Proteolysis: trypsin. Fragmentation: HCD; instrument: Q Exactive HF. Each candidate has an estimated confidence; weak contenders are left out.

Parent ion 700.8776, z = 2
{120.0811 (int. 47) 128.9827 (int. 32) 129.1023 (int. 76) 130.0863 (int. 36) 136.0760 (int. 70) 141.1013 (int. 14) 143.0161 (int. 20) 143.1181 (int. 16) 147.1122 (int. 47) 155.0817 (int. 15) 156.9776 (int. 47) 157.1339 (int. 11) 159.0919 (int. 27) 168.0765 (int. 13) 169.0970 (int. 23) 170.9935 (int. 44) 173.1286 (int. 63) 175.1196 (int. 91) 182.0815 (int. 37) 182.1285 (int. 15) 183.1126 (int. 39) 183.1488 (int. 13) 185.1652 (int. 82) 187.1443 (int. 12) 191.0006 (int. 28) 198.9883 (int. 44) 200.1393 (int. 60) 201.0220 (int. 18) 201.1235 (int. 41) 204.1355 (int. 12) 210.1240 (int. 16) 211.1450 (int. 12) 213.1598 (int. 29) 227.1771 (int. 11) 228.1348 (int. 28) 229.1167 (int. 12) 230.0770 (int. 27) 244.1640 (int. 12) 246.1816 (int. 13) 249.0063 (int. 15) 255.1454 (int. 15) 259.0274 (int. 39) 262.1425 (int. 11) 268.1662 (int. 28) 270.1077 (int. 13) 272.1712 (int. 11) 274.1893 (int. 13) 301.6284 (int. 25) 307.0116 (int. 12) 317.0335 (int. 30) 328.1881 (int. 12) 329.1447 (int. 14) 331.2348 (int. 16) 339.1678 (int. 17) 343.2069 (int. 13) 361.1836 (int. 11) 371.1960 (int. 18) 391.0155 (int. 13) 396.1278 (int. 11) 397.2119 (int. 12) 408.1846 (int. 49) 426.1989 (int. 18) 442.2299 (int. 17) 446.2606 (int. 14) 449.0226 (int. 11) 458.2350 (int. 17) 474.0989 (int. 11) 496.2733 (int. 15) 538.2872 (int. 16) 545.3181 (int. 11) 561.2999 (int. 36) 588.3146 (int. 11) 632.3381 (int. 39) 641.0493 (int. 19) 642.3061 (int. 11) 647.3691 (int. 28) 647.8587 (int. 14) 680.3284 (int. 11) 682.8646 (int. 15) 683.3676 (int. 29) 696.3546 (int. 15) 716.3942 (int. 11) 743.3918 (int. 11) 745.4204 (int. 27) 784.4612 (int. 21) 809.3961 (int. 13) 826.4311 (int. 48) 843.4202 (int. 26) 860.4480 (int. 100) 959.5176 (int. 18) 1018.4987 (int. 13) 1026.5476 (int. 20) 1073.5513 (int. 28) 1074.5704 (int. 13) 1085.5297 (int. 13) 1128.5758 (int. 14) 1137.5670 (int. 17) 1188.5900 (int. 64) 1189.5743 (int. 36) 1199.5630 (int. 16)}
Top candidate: VIDNVDLASIADR
Estimated confidence: 90%
Alternative assignments: none found
Modifications: none
Elemental formula: C59H101N17O22
Intensity explained: 24%
Bond coverage: 9 of 12
Neutral mass: 1399.741 Da
Order not shown by the fragments: V1-I2, S9-I10, A11-D12
Assignments: 175.1196: y1 +R | 361.1836: y3 +AD | 561.2999: y5 +SI | 632.3381: y6 +A | 745.4204: y7 +L | 860.4480: y8 +D | 959.5176: y9 +V | 1073.5513: y10 +N | 1188.5900: y11 +D | 213.1598: b2 +VI | 328.1881: b3 +D | 442.2299: b4 +N | 843.4202: y8-NH3 | 185.1652: a2 | 329.1447: int. DNV